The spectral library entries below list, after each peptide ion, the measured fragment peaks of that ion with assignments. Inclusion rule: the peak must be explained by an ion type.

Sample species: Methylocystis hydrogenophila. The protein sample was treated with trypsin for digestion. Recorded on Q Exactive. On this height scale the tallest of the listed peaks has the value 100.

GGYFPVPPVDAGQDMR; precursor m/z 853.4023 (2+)
120.081 | 17 (Imm-F); 136.076 | 41 (Imm-Y); 169.134 | 14 (internal PV-CO); 175.119 | 5 (y1); 197.129 | 8 (internal PV)
245.130 | 5 (internal FP); 250.119 | 3 (a3); 278.113 | 41 (b3); 306.160 | 27 (y2); 344.198 | 3 (internal FPV)
397.187 | 13 (a4); 409.208 | 14 (internal PPVD); 425.182 | 7 (b4); 494.240 | 8 (a5); 494.729 | 5 (y9^2)
522.234 | 14 (b5); 543.256 | 98 (y10^2); 593.308 | 14 (a6); 606.263 | 3 (y5); 621.304 | 11 (b6)
677.303 | 47 (y6); 714.850 | 4 (y13^2); 792.329 | 12 (y7); 988.453 | 10 (y9); 1067.491 | 7 (y10-H2O)
1085.505 | 100 (y10); 1184.571 | 6 (y11); 1281.626 | 45 (y12)
Confidence: 0.99

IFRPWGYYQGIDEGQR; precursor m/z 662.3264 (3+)
175.119 | 9 (y1); 233.165 | 6 (a2); 256.144 | 4 (internal PW-CO); 284.140 | 6 (internal PW); 292.129 | 9 (internal YQ)
360.199 | 21 (y3); 417.262 | 13 (b3); 442.715 | 11 (y8-H2O^2); 443.211 | 5 (y8-NH3^2); 460.742 | 10 (b7^2)
489.242 | 35 (y4); 604.269 | 61 (y5); 634.815 | 5 (b10^2); 700.397 | 4 (b5); 717.351 | 14 (y6)
757.420 | 22 (b6); 774.374 | 100 (y7); 854.392 | 4 (y14-NH3^2); 862.907 | 5 (y14^2); 863.413 | 6 (y14^2 M+1)
884.424 | 4 (y8-H2O); 885.407 | 23 (y8-NH3); 892.483 | 23 (a7); 902.434 | 22 (y8); 920.478 | 60 (b7)
936.444 | 6 (y15^2); 1055.544 | 14 (a8); 1065.500 | 8 (y9); 1083.542 | 22 (b8); 1211.598 | 6 (b9)
1268.623 | 15 (b10)
Confidence: 0.99